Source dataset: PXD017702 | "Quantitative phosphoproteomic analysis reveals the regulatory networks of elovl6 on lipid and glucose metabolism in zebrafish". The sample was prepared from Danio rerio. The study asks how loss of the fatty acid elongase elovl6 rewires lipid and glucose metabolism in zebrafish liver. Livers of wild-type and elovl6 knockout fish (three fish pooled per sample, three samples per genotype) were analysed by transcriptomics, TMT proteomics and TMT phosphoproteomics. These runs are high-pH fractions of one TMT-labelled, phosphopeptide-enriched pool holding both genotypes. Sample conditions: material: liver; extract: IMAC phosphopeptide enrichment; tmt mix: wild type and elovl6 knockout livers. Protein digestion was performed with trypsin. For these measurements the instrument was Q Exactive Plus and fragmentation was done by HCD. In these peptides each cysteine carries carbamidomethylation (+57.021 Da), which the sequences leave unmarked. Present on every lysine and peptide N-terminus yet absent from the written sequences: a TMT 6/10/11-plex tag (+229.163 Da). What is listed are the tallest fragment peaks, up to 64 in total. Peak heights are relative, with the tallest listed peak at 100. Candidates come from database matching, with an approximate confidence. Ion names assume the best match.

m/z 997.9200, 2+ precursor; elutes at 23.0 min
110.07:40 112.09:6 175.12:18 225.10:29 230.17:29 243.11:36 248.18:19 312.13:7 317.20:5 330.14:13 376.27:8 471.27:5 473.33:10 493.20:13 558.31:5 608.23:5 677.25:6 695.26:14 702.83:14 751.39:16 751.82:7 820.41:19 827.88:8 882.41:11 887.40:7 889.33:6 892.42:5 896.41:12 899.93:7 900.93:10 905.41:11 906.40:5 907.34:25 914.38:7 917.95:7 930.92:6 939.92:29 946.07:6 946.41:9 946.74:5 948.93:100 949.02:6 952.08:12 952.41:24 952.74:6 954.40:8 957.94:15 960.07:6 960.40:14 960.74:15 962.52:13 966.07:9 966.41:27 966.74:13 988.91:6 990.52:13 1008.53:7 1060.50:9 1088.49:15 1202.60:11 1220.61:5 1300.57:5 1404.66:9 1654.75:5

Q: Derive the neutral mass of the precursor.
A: That works out to 1993.825 Da: (m/z − 1.00728) × 2.

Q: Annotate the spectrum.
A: y2 at 243.11; y3 at 330.14; y4 at 493.20; y5 at 608.23; y6 at 695.26; y8 at 907.34; b1 at 317.20; b4 at 751.39; b7 at 1088.49; b9 at 1300.57; b11^2 at 751.82; y2-H2O at 225.10; y3-H2O at 312.13; y6-H2O at 677.25; y8-H2O at 889.33; b5-H3PO4 at 820.41; b7-H3PO4 at 990.52; b9-H3PO4 at 1202.60; b11-H3PO4 at 1404.66; b11-H3PO4^2 at 702.83; b13-H3PO4 at 1654.75; b13-H3PO4^2 at 827.88; b14-H3PO4^2 at 896.41; a7 at 1060.50; parent-H3PO4^2 at 948.93; parent-H2O^2 at 988.91; immonium H at 110.07; immonium R-NH3 at 112.09; intact tag at 230.17

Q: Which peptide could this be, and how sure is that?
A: SYRDS(ph)GIPDSDYSHS, 99%

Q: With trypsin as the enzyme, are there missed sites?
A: After R3; 1 in total.

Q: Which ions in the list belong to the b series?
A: b1, b4, b7, b9 and b11.